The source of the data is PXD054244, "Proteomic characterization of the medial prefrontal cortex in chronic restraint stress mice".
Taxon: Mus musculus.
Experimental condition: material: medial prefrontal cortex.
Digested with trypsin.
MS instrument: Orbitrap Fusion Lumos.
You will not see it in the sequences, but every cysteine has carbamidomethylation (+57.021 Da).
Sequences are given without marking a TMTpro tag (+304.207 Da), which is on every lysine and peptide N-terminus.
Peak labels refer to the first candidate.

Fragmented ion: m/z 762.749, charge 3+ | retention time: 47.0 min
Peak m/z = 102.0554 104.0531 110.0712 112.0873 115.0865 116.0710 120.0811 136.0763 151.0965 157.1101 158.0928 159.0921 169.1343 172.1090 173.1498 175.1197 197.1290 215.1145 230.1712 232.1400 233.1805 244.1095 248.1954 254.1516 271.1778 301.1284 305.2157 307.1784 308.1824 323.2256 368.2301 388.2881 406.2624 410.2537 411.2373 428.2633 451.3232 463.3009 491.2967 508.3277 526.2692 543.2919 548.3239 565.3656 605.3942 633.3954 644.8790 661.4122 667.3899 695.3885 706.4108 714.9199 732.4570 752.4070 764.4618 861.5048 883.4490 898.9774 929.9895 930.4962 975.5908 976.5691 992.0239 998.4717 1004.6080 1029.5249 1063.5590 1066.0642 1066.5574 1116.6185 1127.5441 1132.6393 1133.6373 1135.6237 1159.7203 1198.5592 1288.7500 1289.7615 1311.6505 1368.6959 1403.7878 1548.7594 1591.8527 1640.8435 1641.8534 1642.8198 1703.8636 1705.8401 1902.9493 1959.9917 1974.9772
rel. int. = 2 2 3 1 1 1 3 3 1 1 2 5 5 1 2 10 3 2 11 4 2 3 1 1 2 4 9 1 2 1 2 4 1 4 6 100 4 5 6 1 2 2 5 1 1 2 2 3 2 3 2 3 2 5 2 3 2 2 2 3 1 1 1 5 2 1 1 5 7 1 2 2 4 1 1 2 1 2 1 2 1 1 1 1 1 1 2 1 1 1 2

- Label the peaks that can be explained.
  Imm-E 102.0554
Imm-M 104.0531
Imm-R-NH3 112.0873
Imm-F 120.0811
y1-H2O 157.1101
y1-NH3 158.0928
Imm-W 159.0921
internal-PV-CO 169.1343
y1 175.1197
internal-PV 197.1290
y2-NH3 215.1145
y2 232.1400
internal-PVG 254.1516
whole tag 305.2157
y4-H2O 410.2537
y4-NH3 411.2373
y4 428.2633
a1 463.3009
b1 491.2967
y5-NH3 526.2692
y5 543.2919
b2 548.3239
y9^2 644.8790
a3 667.3899
b3 695.3885
internal-ALKD 732.4570
b4 752.4070
b5 883.4490
b11^2 929.9895
b11^2 13C 930.4962
y6 975.5908
b6 998.4717
y8 1159.7203
b8 1198.5592
y9 1288.7500
y9 13C 1289.7615
b9 1311.6505
y10 1403.7878
y12 1591.8527

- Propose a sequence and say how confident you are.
  - WGFGMDEALKDPVGR 0.99

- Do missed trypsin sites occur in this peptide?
  Missed after K10; count 1.

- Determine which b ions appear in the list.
  b1, b2, b3, b4, b5, b6, b8, b9 and b11.

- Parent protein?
  Regulator of G-protein signaling 7 (Rgs7, O54829), residues 330 to 344.